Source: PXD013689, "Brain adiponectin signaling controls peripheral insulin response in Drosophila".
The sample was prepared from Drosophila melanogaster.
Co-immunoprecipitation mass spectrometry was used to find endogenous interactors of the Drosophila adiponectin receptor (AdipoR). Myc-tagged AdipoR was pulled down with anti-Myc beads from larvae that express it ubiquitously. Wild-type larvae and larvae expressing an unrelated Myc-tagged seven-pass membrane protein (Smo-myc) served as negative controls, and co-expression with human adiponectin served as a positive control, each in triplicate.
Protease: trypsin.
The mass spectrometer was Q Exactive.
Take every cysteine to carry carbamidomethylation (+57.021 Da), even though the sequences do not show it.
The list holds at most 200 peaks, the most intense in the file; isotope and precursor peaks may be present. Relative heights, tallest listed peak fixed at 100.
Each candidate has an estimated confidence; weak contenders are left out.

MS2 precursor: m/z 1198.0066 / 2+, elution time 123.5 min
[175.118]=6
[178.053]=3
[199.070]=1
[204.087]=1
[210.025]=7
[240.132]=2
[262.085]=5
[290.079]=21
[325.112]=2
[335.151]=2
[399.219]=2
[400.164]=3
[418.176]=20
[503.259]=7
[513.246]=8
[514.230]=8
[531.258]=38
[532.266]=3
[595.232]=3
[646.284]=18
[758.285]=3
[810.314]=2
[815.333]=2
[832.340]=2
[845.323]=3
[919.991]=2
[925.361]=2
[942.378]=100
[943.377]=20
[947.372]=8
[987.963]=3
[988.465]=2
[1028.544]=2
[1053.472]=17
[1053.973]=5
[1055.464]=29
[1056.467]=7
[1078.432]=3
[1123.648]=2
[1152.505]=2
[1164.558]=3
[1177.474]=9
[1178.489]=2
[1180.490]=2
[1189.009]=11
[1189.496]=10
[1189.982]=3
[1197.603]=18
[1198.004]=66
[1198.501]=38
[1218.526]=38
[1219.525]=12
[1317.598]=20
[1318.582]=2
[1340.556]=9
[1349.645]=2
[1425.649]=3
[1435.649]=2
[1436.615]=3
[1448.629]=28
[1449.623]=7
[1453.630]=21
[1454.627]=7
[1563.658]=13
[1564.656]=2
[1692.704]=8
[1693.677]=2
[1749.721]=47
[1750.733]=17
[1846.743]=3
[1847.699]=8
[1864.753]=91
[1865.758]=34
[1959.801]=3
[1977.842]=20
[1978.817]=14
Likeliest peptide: CEKIN(deam)GEDMVYLPSYEMCR
Assignment confidence: 99%
Modifications: deamidation on N5 | Theoretical neutral mass: 2394.0000 Da | Share of listed intensity explained: 90% | Backbone bonds with an ion: 16 of 18 | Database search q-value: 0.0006 | Source protein: Protein smoothened (smo, P91682) | Organism: Drosophila melanogaster | Precursor neutral mass: 2393.999 Da
Assignments: 175.118 y1, 262.085 a2, 290.079 b2, 335.151 y2, 400.164 b3-H2O, 418.176 b3, 513.246 b4-H2O, 514.230 b4-NH3, 531.258 b4, 532.266 b4 M+1, 595.232 y4, 646.284 b5, 758.285 y5, 815.333 b7-NH3, 832.340 b7, 845.323 y6, 925.361 y7-NH3, 942.378 y7, 943.377 y7 M+1, 947.372 b8, 1053.472 y17++, 1053.973 y17++ M+1, 1055.464 y8, 1056.467 y8 M+1, 1078.432 b9, 1177.474 b10, 1189.009 prec-H2O++, 1189.496 prec-NH3++, 1198.004 prec++, 1198.501 prec++ M+1, 1218.526 y9, 1219.525 y9 M+1, 1317.598 y10, 1340.556 b11, 1436.615 b12-NH3, 1448.629 y11, 1449.623 y11 M+1, 1453.630 b12, 1454.627 b12 M+1, 1563.658 y12, 1564.656 y12 M+1, 1692.704 y13, 1749.721 y14, 1750.733 y14 M+1, 1846.743 y15-H2O, 1847.699 y15-NH3, 1864.753 y15, 1865.758 y15 M+1, 1959.801 y16-H2O, 1977.842 y16